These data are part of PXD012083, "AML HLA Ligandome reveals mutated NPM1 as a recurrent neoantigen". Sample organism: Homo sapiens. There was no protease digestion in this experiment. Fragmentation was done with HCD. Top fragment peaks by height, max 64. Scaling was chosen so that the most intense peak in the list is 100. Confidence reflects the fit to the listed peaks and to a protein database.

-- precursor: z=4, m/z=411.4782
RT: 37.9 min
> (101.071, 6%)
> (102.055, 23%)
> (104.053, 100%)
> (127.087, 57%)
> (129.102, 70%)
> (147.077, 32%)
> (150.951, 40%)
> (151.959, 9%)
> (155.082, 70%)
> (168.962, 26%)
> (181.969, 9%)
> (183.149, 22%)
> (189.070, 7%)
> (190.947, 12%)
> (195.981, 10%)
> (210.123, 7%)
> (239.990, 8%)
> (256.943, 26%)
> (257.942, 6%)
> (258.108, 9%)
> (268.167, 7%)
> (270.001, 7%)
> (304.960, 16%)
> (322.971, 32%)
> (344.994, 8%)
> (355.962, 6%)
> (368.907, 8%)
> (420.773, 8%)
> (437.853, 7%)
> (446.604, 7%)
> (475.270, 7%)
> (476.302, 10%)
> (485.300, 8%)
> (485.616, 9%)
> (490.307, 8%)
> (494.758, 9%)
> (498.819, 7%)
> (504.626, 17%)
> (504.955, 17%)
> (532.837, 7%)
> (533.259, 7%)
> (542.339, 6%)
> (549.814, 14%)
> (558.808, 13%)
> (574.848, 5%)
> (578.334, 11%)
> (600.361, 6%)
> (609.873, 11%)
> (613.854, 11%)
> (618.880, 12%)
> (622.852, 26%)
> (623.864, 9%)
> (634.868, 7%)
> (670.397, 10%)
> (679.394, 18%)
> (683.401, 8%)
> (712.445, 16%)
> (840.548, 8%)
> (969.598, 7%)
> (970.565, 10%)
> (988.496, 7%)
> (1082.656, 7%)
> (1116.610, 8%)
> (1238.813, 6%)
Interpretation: MGPLKKDRIAKEEGA [99%]
Modifications: none
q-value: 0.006
Source protein: Large ribosomal subunit protein uL3 (RPL3, P39023)
Protein's organism: Homo sapiens
Fragment assignments:
y(2)+ +GA 147.077
y(5)+ +KEE 533.259
y(9)++ 494.758
y(10)+ +K 1116.610
y(10)++ 558.808
y(11)++ +K 622.852
y(12)++ +L 679.394
y(13)+++ +P 485.616
y(14)+++ +G 504.626
b(2)+ +MG 189.070
y(3)-H2O+ 258.108
y(11)-H2O++ 613.854
y(12)-H2O++ 670.397
GPL internal 268.167
imm E 102.055
imm M 104.053
y(14)+++ 13C 504.955